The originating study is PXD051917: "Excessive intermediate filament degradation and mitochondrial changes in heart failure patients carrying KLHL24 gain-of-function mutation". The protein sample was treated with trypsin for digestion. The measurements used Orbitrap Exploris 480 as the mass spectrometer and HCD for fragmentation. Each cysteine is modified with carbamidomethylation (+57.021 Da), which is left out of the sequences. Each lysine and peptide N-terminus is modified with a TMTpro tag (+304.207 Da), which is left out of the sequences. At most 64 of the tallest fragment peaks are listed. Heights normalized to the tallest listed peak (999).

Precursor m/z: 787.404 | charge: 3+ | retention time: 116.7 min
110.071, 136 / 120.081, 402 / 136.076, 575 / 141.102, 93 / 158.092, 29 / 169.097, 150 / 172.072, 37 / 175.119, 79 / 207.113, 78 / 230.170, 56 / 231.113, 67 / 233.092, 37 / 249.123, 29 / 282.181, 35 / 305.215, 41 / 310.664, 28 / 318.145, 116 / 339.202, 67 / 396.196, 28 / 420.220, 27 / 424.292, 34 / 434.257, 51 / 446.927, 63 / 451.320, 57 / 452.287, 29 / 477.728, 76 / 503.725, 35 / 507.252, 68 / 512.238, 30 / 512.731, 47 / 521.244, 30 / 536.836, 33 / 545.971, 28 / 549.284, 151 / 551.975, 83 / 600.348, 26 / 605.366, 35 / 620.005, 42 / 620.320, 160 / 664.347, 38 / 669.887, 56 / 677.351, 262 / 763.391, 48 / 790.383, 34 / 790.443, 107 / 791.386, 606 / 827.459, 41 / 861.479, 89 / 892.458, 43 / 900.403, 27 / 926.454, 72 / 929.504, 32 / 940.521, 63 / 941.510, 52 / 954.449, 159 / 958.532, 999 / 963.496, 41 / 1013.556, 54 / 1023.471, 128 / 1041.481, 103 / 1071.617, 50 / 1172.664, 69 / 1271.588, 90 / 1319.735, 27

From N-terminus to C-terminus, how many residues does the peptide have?
20 amino acid residues.

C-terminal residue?
Arginine, symbol R.

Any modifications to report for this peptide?
The answer is no.

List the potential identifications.
EDAGNYSFTIPALGLSTSGR, probability 0.99

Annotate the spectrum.
175.119 -> y1, 420.220 -> y4, 507.252 -> y5, 790.443 -> y8, 861.479 -> y9, 958.532 -> y10, 1071.617 -> y11, 1172.664 -> y12, 1319.735 -> y13, 434.257 -> b1, 549.284 -> b2, 620.320 -> b3, 791.386 -> b5, 954.449 -> b6, 1041.481 -> b7, 158.092 -> y1-NH3, 940.521 -> y10-H2O, 941.510 -> y10-NH3, 1023.471 -> b7-H2O, 1271.588 -> b9-H2O, 763.391 -> a5, 926.454 -> a6, 141.102 -> internal PA-CO, 169.097 -> internal PA, 172.072 -> internal GN, 231.113 -> internal FT-H2O, 249.123 -> internal FT, 282.181 -> internal IPA, 339.202 -> internal PALG, 452.287 -> internal PALGL, 120.081 -> Imm-F, 136.076 -> Imm-Y, 305.215 -> intact tag

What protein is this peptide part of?
Titin (TTN, Q8WZ42), residues 2420 to 2439.

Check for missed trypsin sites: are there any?
The peptide contains none.